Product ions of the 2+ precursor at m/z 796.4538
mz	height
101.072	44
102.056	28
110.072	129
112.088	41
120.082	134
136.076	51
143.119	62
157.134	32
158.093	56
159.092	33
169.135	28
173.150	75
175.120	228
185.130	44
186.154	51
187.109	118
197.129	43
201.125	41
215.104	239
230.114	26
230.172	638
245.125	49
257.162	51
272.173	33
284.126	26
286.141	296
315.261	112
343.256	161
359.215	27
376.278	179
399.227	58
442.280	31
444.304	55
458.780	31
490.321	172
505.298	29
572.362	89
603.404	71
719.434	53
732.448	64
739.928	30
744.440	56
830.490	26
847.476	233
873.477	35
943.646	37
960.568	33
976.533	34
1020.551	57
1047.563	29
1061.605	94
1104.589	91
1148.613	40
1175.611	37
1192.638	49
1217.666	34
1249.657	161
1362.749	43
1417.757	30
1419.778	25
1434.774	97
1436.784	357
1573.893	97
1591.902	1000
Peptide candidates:
* [TMT6plex]-LTQFEQAGLLSR, probability 99%
Elemental formula: C68[13C]4H119N18[15N]O21; Monoisotopic mass: 1590.8932 Da; Protein: Ferric uptake regulation protein (fur, Q0K703); Neutral mass: 1590.893 Da
Interpreted peaks:
p	1591.90
intact tag	230.17
y1	175.12
y11	1249.66
b1	343.26
imm. F	120.08
a1	315.26
b8	1104.59
b3	572.36
y9	1020.55
y1-NH3	158.09
y7	744.44
b2	444.30
b4	719.43
y2-NH3	245.13
imm. Q	101.07
imm. R-NH3	112.09
y10	1148.61
y8	873.48
b6	976.53
b9	1217.67
b7	1047.56
imm. E	102.06

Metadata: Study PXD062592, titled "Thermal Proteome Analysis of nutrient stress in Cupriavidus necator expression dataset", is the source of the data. The sample was prepared from Cupriavidus necator H16. Conditions of this sample: strain: H16; material: cells. The proteins were cleaved with trypsin. The peptides were measured on Q Exactive. Charge deconvolution was applied to those fragments whose charge was readable.